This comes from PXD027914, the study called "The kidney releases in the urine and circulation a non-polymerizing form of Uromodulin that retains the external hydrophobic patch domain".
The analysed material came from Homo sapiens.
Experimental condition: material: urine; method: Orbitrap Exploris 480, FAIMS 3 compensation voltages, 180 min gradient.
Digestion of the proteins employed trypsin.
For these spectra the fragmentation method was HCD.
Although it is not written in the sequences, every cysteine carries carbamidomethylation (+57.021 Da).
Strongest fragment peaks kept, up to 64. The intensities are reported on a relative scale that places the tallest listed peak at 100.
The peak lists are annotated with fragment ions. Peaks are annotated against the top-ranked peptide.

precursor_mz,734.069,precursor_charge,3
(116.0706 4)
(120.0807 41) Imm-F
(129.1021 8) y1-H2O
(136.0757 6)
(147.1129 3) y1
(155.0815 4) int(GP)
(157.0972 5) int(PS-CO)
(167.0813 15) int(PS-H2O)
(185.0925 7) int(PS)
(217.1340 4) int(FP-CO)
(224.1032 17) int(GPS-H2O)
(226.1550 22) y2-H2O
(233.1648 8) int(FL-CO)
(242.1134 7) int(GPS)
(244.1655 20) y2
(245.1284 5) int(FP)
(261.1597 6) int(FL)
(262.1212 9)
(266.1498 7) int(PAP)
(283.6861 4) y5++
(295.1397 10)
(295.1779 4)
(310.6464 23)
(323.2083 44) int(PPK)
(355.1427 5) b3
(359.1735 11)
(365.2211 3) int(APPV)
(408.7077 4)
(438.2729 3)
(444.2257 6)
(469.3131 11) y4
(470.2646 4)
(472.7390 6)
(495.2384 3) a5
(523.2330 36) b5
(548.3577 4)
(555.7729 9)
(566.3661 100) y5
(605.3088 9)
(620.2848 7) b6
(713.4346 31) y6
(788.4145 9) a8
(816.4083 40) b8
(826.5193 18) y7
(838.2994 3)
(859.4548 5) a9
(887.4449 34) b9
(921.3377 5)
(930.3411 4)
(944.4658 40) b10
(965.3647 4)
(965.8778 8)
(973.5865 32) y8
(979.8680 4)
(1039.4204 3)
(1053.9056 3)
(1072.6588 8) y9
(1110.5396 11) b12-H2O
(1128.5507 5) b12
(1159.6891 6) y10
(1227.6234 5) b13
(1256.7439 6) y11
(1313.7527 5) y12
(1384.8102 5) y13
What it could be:
1) PPCPAPPVAGPSVFLFPPKPK (confident)
PTMs: only the fixed ones
Molecular formula: C107H162N24O24S
Theoretical neutral mass: 2199.1915 Da
Bonds covered: 15 of 20
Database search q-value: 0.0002
Specificity: one end was not made by the enzyme
Residues the ladder does not order: P1-C3, P4-A5, P7-V8, P18-K19